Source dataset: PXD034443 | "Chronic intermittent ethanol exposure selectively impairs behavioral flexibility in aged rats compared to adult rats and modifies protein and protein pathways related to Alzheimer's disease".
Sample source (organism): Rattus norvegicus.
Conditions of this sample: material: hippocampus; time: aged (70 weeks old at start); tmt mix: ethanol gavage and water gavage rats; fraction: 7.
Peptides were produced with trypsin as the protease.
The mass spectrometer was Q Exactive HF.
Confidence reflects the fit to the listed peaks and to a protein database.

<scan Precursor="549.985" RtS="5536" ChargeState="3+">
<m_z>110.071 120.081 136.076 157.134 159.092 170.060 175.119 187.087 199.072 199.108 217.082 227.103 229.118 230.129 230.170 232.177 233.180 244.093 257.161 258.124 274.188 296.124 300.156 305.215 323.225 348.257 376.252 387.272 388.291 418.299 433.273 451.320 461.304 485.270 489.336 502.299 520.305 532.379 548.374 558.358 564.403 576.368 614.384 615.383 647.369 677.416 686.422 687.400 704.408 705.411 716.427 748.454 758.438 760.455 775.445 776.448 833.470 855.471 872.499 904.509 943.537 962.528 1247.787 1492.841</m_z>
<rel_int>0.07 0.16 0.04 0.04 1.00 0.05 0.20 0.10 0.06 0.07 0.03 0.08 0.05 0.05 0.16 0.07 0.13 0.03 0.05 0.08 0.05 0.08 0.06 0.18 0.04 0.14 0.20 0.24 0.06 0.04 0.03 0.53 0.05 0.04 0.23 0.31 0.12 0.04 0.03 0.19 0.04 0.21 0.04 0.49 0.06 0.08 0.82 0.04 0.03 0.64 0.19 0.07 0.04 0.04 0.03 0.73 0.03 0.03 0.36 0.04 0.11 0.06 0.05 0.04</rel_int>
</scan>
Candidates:
* [TMTpro]-ALSEAWALDLVR: almost certain, 99%
Modified residues: a TMTpro tag on the N-terminus
Elemental formula: C69[13C]7H123N17[15N]2O21
Calculated monoisotopic mass: 1646.9316 Da
Share of listed intensity explained: 73%
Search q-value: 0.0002
Species: Rattus norvegicus
Precursor neutral mass: 1646.933 Da
Residues whose order the peaks leave open: none
Assignments:
y1 175.119
y2 274.188
y3 387.272
y4 502.299
y5 615.383
y6 686.422
y7 872.499
y8 943.537
b1 376.252
b2 489.336
b3 576.368
b4 705.411
b5 776.448
b6 962.528
y2-17 257.161
y4-17 485.270
y7-17 855.471
b3-18 558.358
b4-18 687.400
b5-18 758.438
a1 348.257
a3 548.374
a4 677.416
a5 748.454
internal SE-18 199.072
internal SE 217.082
internal LD 229.118
internal AW-28 230.129
internal AW 258.124
internal ALD 300.156
immonium W 159.092
whole tag 305.215